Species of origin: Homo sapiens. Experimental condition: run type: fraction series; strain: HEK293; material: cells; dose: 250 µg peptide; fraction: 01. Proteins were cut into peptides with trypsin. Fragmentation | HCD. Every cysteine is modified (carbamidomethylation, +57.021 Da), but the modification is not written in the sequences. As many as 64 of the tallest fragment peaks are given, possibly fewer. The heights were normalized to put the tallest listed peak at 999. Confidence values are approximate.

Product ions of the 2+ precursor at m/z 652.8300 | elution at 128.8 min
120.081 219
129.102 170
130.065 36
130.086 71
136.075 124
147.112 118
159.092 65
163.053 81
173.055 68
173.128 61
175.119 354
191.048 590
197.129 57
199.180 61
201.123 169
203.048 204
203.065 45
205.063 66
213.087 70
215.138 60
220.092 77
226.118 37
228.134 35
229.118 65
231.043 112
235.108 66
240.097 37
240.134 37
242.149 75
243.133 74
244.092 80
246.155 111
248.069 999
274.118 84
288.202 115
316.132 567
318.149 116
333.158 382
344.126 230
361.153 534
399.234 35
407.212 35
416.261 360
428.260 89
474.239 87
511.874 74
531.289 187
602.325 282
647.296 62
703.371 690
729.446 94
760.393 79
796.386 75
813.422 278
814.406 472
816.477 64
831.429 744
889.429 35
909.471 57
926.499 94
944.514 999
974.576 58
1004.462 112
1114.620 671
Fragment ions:
m/z 248.069: b(2)+
m/z 944.514: y(8)+
m/z 831.429: y(7)+
m/z 703.371: y(6)+
m/z 1114.620: y(10)+
m/z 191.048: b(1)+
m/z 361.153: b(3)+
m/z 814.406: y(7)-NH3+
m/z 333.158: a(3)+
m/z 416.261: y(3)+
m/z 175.119: y(1)+
m/z 602.325: y(5)+
m/z 813.422: y(7)-H2O+
m/z 531.289: y(4)+
m/z 288.202: y(2)+
m/z 926.499: y(8)-H2O+
m/z 474.239: b(4)+
m/z 163.053: a(1)+
m/z 244.092: DQ internal
m/z 242.149: IQ internal
m/z 407.212: y(7)-H2O++
m/z 399.234: y(3)-NH3+
Rank 1: (carb)-M(ox)GLIQTADQLR
Certainty: 99%
PTMs: carbamylation on the N-terminus and oxidation on M1
Chemical formula: C53H93N17O19S
Calculated mass: 1303.6554 Da
Intensity explained: 66%
Bond coverage: 10 of 10
Source protein: Tyrosine-protein phosphatase non-receptor type 1 (PTPN1, P18031)
Taxon: Homo sapiens